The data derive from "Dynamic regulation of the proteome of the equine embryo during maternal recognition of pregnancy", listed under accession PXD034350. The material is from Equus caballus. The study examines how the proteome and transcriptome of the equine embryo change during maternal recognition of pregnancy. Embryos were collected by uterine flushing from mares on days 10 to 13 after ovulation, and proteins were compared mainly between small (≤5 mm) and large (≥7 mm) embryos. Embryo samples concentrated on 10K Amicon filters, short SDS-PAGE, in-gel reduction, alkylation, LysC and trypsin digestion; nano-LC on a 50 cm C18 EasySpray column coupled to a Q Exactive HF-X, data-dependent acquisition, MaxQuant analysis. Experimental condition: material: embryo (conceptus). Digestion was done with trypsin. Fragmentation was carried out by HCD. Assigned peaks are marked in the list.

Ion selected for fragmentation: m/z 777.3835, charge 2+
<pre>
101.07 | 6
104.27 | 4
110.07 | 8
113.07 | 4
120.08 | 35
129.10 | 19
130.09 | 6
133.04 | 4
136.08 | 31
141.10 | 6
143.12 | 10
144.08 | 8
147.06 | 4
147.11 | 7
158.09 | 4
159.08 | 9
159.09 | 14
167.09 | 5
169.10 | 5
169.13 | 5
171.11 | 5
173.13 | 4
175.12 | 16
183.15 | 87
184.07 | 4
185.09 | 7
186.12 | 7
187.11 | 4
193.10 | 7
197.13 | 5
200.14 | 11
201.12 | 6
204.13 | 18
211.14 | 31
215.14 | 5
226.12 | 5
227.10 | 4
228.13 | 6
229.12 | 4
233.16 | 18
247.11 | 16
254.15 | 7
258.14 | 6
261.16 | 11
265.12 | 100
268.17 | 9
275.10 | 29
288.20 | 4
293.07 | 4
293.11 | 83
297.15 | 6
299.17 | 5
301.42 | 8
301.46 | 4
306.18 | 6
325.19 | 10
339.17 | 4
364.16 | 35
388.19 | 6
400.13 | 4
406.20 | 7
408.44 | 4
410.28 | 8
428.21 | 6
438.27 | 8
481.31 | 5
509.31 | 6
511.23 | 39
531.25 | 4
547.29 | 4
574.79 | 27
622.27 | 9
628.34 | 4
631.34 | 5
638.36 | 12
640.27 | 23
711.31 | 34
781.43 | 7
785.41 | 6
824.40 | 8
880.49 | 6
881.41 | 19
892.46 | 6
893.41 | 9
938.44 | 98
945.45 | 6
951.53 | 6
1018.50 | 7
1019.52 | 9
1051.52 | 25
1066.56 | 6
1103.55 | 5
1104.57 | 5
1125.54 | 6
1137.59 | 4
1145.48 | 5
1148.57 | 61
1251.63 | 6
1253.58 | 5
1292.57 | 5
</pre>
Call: unidentified
Observed mass: 1552.752 Da